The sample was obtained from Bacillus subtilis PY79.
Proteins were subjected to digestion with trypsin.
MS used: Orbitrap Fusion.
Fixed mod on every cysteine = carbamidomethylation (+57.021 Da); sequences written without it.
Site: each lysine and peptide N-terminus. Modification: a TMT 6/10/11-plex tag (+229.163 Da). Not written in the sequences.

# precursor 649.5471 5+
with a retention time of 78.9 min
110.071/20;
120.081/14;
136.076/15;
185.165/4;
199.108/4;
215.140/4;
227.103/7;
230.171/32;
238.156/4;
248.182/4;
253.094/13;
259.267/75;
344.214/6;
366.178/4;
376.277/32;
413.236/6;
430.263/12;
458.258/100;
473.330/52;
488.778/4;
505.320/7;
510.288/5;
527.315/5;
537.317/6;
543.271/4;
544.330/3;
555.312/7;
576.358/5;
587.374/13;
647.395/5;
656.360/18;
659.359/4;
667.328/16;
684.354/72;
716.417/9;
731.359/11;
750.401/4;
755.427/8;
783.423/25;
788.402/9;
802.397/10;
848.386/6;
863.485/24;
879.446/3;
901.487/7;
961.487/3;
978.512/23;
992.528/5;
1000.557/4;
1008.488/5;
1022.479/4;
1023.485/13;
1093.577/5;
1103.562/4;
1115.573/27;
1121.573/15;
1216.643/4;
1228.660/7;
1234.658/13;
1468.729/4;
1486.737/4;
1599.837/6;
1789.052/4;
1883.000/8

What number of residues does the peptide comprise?
It contains 23 residues.

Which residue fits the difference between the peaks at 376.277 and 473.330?
The spacing comes out at 97.053. That corresponds to proline (P), residue mass 97.053.

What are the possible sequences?
GGNPEVIEEGKNGYIIHDFENPK - 0.90

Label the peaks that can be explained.
ion	m/z
imm H	110.071
imm F	120.081
imm Y	136.076
PE-CO internal	199.108
PE internal	227.103
cleaved tag	230.171
HD internal	253.094
b2	344.214
IHD internal	366.178
y1	376.277
a3	430.263
b3	458.258
y2	473.330
a4	527.315
EGK internal	544.330
b4	555.312
y3	587.374
a5	656.360
b5-NH3	667.328
b5	684.354
y4	716.417
a6	755.427
b6	783.423
y5	863.485
y6-NH3	961.487
y6	978.512
y7	1115.573
y8	1228.660

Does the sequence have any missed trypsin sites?
Yes; the enzyme missed 1, after K11.

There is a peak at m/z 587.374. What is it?
Assignment for m/z 587.374: y3, i.e. the last 3 residues (NPK), charge 1+.

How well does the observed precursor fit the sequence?
Referenced to the computed m/z of 649.5509, the error is -5.8 ppm.

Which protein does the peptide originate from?
Spore coat protein SA (cotSA, P46915), residues 307 to 329.